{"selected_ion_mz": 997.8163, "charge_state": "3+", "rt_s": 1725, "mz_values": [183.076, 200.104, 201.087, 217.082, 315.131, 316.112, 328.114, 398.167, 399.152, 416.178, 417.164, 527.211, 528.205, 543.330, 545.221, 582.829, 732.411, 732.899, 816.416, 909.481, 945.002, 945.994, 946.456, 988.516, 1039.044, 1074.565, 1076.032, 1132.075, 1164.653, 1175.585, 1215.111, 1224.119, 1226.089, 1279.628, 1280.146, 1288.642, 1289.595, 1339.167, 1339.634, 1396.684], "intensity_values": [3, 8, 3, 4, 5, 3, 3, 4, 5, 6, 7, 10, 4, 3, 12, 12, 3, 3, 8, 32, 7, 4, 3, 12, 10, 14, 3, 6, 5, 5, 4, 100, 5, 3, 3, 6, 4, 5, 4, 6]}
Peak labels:
ion	m/z
b2-NH3	183.076
b2	200.104
AE internal	201.087
DT internal	217.082
b3	315.131
b4-H2O	398.167
b4-NH3	399.152
b4	416.178
b5-H2O	527.211
y5	543.330
b5	545.221
y11^2	582.829
y14^2	732.411
y18^2	909.481
y19^2	945.002
y20^2	988.516
y21^2	1039.044
y22^2	1074.565
y23^2	1132.075
y11	1164.653
y24^2	1175.585
y25-H2O^2	1215.111
y25^2	1224.119
y26-H2O^2	1279.628
y26^2	1288.642
y27^2	1339.167
y28^2	1396.684
Top hit: AQDTQ[+0.9840]PSDATSAPGAEGLEPPAAREPALSR
Confidence in the match: very likely
Alternative assignments: nothing close
Calculated mass: 2990.4217 Da
Error: +1.8 ppm
Intensity explained: 85%
Cleavages seen: 14 of 29
Source protein: Cyclic GMP-AMP synthase (CGAS, Q8N884)
Taxon: Homo sapiens
Order not fixed by the main ion series: A1-Q2, P13-E16, G17-E19, P20-E25, P26-R30

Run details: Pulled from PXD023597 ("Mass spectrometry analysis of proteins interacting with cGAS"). Sample origin: Homo sapiens. Proteins were digested with trypsin. Mass spectrometer LTQ Orbitrap Elite, fragmentation HCD.